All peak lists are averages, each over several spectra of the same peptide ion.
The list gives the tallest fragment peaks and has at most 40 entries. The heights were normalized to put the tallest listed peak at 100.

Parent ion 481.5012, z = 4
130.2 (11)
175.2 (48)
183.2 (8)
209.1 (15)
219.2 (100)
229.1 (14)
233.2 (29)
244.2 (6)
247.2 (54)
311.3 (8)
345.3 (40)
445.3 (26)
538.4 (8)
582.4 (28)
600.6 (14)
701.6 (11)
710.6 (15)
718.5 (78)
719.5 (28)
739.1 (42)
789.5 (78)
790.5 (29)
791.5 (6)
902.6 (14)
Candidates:
* VFLSGDSSGGNIAHHVAVR - 0.90
Calculated monoisotopic mass: 1921.9759 Da
Bond coverage: 8 of 18
Marked peaks:
130.2 (11) (none)
175.2 (48) (y1)
183.2 (8) (none)
209.1 (15) (none)
219.2 (100) (a2)
229.1 (14) (b2-H2O)
233.2 (29) (none)
244.2 (6) (none)
247.2 (54) (b2)
311.3 (8) (none)
345.3 (40) (y3)
445.3 (26) (b10-H2O++)
538.4 (8) (none)
582.4 (28) (none)
600.6 (14) (y12-H2O++)
701.6 (11) (y14-H2O++ or y6-NH3)
710.6 (15) (y14++)
718.5 (78) (y6)
719.5 (28) (y6 13C)
739.1 (42) (y15++)
789.5 (78) (y7)
790.5 (29) (y7 13C)
791.5 (6) (none)
902.6 (14) (y8)

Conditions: The biological source of the sample is Zea mays. The spectra were recorded with HCD fragmentation. Fragment m/z values are accurate only to about 0.5.